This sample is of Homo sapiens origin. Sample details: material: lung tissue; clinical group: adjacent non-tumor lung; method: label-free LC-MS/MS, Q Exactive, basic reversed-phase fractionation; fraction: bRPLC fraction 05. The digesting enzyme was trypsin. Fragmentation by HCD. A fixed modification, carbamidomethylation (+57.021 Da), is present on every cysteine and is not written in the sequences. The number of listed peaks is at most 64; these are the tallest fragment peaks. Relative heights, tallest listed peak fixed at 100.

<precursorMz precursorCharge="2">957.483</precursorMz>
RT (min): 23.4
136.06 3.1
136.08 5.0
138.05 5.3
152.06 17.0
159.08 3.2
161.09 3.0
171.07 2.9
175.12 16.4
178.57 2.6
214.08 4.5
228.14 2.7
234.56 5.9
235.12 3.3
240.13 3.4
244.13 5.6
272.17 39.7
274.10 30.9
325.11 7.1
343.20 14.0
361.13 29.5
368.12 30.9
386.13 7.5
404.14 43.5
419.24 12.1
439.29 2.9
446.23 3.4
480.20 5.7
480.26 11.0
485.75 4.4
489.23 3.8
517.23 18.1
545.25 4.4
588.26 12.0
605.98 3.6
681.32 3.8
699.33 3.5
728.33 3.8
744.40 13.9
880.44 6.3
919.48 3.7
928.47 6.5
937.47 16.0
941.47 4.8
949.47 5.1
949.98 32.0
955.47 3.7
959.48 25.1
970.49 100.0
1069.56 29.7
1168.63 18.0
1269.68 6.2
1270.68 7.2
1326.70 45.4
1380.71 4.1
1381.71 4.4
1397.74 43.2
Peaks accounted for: 175.12 = y1 +R; 272.17 = y2 +P; 744.40 = y6; 970.49 = y8 +PE; 1069.56 = y9 +V; 1168.63 = y10 +V; 1269.68 = y11 +T; 1326.70 = y12 +G; 1397.74 = y13 +A; 404.14 = b4; 517.23 = b5 +I; 588.26 = b6 +A; 1380.71 = y13-NH3; 214.08 = b2-H2O; 386.13 = b4-H2O; 728.33 = b8-H2O; 489.23 = a5; 159.08 = internal TG; 274.10 = internal TGD; 343.20 = internal IAGT; 699.33 = internal PETNKE; 1270.68 = y11 isotope; 1381.71 = y13-NH3 isotope
Ranked matches:
1) [Carbamyl]-STGDIAGTVVPETNKEPR, confident
Modifications: carbamylation on the N-terminus | Calculated monoisotopic mass: 1912.9490 Da | Bond coverage: 10 of 17 | From protein: Tight junction protein 2 (TJP2, Q9UDY2) | Position in protein: 461-478 | Neutral mass: 1912.951 Da | Residues whose order the peaks leave open: S1-D4, P11-E12, T13-E16